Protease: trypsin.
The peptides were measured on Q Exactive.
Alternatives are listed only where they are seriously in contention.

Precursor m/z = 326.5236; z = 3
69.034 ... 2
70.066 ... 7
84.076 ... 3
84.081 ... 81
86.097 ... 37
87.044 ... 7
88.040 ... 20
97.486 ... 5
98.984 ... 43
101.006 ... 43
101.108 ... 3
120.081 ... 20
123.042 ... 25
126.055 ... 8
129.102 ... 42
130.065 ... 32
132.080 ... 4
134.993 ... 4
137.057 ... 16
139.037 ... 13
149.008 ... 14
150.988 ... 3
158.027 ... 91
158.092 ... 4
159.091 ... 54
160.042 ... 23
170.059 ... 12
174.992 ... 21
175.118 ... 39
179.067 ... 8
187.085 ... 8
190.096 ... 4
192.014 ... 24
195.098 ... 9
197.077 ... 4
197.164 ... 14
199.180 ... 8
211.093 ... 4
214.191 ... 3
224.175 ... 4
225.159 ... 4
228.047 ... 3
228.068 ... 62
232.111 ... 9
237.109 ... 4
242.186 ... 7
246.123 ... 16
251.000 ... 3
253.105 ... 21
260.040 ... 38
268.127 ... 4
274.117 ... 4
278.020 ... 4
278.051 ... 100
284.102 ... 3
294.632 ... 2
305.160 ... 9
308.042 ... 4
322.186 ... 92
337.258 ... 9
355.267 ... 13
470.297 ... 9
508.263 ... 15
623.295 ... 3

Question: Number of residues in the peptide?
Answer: It has 7 residues.

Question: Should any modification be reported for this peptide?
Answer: None to report.

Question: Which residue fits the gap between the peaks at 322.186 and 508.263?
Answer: For a gap of 186.077, the match is tryptophan (W), with residue mass 186.079.

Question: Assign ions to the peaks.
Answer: 175.118 = y1; 322.186 = y2; 508.263 = y3; 623.295 = y4; 242.186 = b2; 355.267 = b3; 470.297 = b4; 158.092 = y1-NH3; 305.160 = y2-NH3; 246.123 = y3-NH3++; 224.175 = b2-H2O; 225.159 = b2-NH3; 337.258 = b3-H2O; 101.108 = a1; 214.191 = a2; 84.081 = Imm-K-NH3; 86.097 = Imm-L/I; 88.040 = Imm-D; 120.081 = Imm-F; 159.091 = Imm-W

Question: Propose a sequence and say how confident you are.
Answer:
1. KLIDWFR (prob. 0.99)